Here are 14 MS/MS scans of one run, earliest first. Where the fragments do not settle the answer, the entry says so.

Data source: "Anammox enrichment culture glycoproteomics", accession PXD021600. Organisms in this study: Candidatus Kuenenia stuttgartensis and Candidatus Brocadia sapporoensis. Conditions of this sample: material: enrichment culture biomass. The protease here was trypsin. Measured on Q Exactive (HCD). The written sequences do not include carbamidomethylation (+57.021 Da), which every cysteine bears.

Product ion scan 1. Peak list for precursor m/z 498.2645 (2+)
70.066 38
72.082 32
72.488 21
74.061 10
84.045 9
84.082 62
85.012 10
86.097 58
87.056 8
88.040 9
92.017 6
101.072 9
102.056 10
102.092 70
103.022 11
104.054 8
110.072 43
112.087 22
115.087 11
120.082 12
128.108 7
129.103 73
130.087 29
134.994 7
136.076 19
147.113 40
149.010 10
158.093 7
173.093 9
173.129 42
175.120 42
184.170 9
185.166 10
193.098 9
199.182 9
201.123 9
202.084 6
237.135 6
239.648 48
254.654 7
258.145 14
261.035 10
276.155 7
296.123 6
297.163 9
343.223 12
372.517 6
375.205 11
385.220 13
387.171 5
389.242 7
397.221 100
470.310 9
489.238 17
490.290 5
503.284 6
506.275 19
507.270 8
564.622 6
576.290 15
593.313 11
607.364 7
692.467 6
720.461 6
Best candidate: none found
Neutral mass: 994.514 Da

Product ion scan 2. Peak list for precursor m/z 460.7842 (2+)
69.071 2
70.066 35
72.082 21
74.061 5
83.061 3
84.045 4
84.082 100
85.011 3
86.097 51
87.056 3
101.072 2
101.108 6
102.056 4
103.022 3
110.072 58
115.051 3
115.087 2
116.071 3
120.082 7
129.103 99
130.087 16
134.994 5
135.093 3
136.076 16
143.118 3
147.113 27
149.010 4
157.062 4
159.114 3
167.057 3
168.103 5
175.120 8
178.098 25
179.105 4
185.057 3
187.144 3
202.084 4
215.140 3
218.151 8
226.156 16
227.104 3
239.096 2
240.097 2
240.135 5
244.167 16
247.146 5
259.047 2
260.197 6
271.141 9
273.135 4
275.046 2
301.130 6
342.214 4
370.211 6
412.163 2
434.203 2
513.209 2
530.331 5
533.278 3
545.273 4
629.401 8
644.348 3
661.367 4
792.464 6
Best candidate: KYVGNVIK 0.85; else something unlisted 0.15
PTMs: none
Precursor mass error: +5.1 ppm
Neutral mass: 919.554 Da
Residues the ladder does not order: G4-V6
Ion assignments: 72.082 (V immonium); 84.082 (K-NH3 immonium); 86.097 (L/I immonium); 87.056 (N immonium); 101.108 (a1); 129.103 (y1-H2O); 130.087 (y1-NH3); 136.076 (Y immonium); 147.113 (y1); 260.197 (y2); 271.141 (internal VGN); 370.211 (internal VGNV); 434.203 (internal YVGN); 530.331 (y5); 545.273 (b5-NH3); 629.401 (y6); 644.348 (b6-NH3); 661.367 (b6); 792.464 (y7)

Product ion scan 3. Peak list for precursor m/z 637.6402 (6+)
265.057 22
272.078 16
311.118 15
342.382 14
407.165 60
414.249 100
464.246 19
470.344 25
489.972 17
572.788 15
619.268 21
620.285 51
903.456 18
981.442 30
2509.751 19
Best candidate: none found
Neutral mass: 3819.798 Da

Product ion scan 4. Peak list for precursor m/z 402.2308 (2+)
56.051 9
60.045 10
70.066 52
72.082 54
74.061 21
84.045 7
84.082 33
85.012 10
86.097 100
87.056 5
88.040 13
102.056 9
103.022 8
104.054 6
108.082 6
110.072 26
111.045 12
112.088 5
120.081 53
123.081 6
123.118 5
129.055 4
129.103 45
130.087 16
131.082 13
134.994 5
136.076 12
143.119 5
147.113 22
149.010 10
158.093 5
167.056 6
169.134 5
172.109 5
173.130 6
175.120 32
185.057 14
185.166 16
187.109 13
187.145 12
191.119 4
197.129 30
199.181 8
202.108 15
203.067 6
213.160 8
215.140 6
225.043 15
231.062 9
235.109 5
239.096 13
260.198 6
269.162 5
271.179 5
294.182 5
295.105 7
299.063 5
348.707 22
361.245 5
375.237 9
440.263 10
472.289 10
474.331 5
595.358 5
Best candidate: DDVLTIK 0.75; else something unlisted 0.25
Neutral mass: 802.447 Da
Ion assignments: 72.082 (V immonium); 74.061 (T immonium); 84.082 (K-NH3 immonium); 86.097 (L/I immonium); 88.040 (a1); 129.103 (y1-H2O); 130.087 (y1-NH3); 147.113 (y1); 203.067 (a2); 231.062 (b2); 260.198 (y2); 361.245 (y3); 474.331 (y4)

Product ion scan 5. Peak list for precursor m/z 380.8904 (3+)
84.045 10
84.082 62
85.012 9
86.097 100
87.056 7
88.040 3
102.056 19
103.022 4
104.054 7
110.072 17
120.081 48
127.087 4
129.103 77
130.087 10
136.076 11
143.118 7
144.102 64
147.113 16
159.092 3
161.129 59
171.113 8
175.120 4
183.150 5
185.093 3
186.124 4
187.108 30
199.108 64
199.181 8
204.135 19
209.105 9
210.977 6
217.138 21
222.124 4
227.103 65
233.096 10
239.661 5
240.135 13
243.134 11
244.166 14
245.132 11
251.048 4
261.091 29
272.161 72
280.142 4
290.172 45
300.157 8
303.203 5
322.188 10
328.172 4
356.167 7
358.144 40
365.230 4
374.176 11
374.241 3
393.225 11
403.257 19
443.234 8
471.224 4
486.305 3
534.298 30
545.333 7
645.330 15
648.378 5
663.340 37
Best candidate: LAHAIFNAVGK 0.90
PTMs: none
Precursor mass error: +3.7 ppm
Neutral mass: 1139.649 Da
Residues the ladder does not order: L1-H3, I5-N7
Ion assignments: 84.082 (K-NH3 immonium); 86.097 (L/I immonium); 87.056 (N immonium); 110.072 (H immonium); 120.081 (F immonium); 129.103 (y1-H2O); 130.087 (y1-NH3); 147.113 (y1); 186.124 (y2-H2O); 187.108 (y2-NH3); 204.135 (y2); 280.142 (internal AHA); 303.203 (y3); 322.188 (b3); 365.230 (a4); 374.241 (y4); 393.225 (b4)

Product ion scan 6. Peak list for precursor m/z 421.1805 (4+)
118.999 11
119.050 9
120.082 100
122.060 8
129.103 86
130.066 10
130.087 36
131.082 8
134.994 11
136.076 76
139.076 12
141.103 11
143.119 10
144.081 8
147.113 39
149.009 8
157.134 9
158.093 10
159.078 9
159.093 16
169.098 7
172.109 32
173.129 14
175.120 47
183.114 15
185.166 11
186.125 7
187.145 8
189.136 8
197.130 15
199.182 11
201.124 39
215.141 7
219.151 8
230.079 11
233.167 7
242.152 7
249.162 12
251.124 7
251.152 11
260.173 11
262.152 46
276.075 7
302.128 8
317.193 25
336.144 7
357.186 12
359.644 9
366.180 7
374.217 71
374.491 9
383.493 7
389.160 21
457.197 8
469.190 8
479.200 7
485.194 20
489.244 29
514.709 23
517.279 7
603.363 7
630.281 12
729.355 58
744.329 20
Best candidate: none found
Neutral mass: 1680.693 Da

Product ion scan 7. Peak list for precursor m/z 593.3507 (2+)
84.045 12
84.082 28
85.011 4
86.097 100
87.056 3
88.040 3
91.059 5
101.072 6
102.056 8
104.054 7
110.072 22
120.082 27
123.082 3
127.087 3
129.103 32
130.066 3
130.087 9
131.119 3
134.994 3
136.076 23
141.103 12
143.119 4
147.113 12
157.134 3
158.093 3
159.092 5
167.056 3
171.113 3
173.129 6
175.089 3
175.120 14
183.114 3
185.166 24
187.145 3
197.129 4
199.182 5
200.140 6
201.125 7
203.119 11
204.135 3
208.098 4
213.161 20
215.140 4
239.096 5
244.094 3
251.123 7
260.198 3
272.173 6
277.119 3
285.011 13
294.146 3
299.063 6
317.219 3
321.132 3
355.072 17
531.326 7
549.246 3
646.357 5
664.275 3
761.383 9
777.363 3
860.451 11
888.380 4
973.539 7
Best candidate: VLIVDDSAVVR 0.95
PTMs: none
Precursor mass error: +8.7 ppm
Neutral mass: 1184.687 Da
Residues the ladder does not order: V1-L2, S7-V10
Ion assignments: 86.097 (L/I immonium); 88.040 (D immonium); 158.093 (y1-NH3); 175.120 (y1); 185.166 (a2); 213.161 (b2); 531.326 (y5); 646.357 (y6); 761.383 (y7); 860.451 (y8); 973.539 (y9)

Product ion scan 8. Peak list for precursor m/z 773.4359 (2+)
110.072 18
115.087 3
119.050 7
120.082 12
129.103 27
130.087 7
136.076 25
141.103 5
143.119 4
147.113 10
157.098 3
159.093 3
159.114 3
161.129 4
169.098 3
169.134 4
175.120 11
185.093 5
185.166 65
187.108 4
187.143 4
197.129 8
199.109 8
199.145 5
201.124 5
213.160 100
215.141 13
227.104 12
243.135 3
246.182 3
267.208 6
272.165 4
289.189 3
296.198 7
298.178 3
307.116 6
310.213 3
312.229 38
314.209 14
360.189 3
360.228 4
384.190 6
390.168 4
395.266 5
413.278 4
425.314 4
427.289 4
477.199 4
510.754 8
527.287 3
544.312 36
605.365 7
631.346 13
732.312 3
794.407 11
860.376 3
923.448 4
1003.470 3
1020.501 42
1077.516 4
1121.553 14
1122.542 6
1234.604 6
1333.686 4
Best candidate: no confident match
Neutral mass: 1544.857 Da

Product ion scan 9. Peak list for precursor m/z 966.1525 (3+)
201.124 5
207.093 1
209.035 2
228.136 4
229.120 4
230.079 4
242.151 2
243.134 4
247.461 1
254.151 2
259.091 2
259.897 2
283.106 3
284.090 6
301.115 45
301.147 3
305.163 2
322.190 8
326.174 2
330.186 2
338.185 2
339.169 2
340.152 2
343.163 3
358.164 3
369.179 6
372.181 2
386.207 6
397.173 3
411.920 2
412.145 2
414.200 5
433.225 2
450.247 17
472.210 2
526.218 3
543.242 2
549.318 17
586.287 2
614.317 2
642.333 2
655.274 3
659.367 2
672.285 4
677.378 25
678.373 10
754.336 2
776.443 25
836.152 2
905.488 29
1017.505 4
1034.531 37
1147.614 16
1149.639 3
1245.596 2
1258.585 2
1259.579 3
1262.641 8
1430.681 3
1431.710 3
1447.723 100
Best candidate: unassigned
Neutral mass: 2895.436 Da

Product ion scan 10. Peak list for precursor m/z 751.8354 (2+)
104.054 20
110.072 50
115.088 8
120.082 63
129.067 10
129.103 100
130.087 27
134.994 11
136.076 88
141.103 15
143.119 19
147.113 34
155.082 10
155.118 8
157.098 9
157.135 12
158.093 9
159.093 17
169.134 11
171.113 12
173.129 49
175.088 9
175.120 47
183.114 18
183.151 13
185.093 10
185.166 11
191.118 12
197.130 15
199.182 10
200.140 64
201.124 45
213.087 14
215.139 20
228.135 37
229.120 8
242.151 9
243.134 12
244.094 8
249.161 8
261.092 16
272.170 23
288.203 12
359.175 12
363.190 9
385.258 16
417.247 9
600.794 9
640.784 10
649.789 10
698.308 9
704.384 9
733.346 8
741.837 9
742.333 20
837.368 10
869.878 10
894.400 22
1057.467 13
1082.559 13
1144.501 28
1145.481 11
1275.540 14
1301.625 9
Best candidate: NLMSYGSSMDELR 0.98
PTMs: none
Precursor mass error: +1.4 ppm
Neutral mass: 1501.656 Da
Residues the ladder does not order: N1-L2, G6-D10
Ion assignments: 104.054 (M immonium); 136.076 (Y immonium); 158.093 (y1-NH3); 175.120 (y1); 200.140 (a2); 228.135 (b2); 288.203 (y2); 359.175 (b3); 417.247 (y3); 894.400 (y8); 1057.467 (y9); 1144.501 (y10); 1275.540 (y11)

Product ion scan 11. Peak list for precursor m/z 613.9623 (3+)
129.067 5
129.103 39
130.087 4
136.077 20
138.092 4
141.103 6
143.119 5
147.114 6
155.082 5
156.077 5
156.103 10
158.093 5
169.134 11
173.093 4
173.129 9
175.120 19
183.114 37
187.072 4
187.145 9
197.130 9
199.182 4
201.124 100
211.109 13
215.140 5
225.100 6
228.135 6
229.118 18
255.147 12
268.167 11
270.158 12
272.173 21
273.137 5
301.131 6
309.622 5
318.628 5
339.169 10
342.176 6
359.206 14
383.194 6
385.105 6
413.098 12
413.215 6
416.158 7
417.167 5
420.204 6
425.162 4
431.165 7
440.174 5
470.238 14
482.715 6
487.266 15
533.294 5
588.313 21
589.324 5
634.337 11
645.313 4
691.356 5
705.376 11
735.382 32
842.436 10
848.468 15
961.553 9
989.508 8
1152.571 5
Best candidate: no confident match
Neutral mass: 1838.865 Da

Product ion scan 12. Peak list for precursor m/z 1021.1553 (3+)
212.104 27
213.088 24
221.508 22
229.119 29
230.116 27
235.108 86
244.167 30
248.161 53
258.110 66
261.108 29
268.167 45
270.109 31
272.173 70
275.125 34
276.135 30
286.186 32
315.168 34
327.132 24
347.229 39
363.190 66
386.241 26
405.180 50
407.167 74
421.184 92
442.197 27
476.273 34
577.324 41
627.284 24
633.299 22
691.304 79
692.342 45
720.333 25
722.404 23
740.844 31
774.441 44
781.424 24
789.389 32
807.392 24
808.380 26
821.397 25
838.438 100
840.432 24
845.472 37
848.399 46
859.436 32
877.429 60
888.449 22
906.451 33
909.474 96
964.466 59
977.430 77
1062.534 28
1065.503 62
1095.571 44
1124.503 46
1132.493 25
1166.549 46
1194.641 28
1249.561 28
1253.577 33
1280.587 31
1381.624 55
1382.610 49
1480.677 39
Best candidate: unidentified
Neutral mass: 3060.444 Da

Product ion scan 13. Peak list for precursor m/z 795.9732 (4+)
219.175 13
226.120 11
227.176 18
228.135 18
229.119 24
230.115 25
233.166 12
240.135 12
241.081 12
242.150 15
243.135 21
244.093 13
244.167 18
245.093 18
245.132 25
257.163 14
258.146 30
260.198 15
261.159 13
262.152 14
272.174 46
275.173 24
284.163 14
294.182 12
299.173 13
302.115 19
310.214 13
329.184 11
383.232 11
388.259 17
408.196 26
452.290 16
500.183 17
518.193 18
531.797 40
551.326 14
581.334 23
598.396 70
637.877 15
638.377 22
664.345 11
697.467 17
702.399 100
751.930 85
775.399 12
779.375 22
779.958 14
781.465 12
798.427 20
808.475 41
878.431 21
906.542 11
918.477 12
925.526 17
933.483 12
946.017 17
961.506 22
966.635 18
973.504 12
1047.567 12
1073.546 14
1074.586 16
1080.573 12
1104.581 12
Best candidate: RQQQILSAHVLEVLLTQEQGIVVPLLQK 0.90
PTMs: none
Precursor mass error: +7.6 ppm
Neutral mass: 3179.864 Da
Residues the ladder does not order: R1-A8, L15-Q19, G20-V22, P24-L25, Q27-K28
Ion assignments: 257.163 (y2-H2O); 258.146 (y2-NH3); 275.173 (y2); 299.173 (internal QGI); 310.214 (internal VPL); 388.259 (y3); 452.290 (internal PLLQ); 531.797 (b9²⁺); 581.334 (b10²⁺); 598.396 (y5); 637.877 (b11²⁺); 638.377 (b11²⁺ isotope); 697.467 (y6); 702.399 (b12²⁺); 751.930 (b13²⁺); 808.475 (b14²⁺); 906.542 (b16-H2O²⁺); 925.526 (b8); 966.635 (y9)

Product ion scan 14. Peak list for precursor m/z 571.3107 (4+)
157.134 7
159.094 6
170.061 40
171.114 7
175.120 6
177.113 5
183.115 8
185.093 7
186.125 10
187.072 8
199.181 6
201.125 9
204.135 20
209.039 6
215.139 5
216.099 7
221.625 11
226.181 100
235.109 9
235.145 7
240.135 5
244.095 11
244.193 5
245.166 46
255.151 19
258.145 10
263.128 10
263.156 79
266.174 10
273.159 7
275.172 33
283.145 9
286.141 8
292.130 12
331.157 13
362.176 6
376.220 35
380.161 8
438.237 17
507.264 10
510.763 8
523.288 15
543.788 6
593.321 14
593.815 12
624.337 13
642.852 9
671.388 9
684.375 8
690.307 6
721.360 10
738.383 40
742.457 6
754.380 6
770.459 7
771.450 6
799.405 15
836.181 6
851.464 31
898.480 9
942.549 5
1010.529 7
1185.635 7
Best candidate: none found
Neutral mass: 2281.214 Da